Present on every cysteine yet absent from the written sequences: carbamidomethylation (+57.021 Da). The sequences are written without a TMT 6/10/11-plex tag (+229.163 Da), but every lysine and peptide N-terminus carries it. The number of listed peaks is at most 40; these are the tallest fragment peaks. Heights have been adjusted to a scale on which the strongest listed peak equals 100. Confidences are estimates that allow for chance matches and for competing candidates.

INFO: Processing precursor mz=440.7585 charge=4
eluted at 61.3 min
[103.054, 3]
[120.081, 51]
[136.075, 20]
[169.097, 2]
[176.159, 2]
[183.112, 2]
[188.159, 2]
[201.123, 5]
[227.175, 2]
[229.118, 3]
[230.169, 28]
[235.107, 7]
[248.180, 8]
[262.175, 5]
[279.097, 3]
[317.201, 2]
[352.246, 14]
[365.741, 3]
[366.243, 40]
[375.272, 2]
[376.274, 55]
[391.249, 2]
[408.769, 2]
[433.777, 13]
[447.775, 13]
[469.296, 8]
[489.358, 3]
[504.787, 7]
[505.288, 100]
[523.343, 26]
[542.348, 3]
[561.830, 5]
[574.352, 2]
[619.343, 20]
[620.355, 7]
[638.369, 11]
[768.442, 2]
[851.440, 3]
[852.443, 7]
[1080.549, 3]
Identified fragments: 376.27 -> y_1, 523.34 -> y_2, 262.18 -> y_2++, 638.37 -> y_3, 317.20 -> b_1, 366.24 -> b_3++, 447.78 -> b_4++, 505.29 -> b_5++, 561.83 -> b_6++, 619.34 -> b_7++, 620.36 -> y_3-H2O, 201.12 -> DL-CO internal, 229.12 -> DL internal, 279.10 -> YD internal, 120.08 -> immonium F, 136.08 -> immonium Y, 230.17 -> intact tag
Hits:
- SGKYDLDFK (0.99)
Mods: only the fixed ones
Precursor error: -4.3 ppm
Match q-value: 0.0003
Protein match: Alpha-enolase (Eno1, P17182)
Residues: 254-262
Protein's organism: Mus musculus
Neutral mass: 1759.005 Da
Order taken from the database: G2-K3

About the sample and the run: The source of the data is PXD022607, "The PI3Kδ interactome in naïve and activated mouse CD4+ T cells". The sample originates from Mus musculus. Sample details: material: CD4+ T cell blasts; extract: streptavidin affinity purification; mixed: p110δ-AviTag vs control pull-down, unstimulated vs TCR-stimulated. Protease: trypsin. Which instrument and fragmentation? Q Exactive Plus and HCD.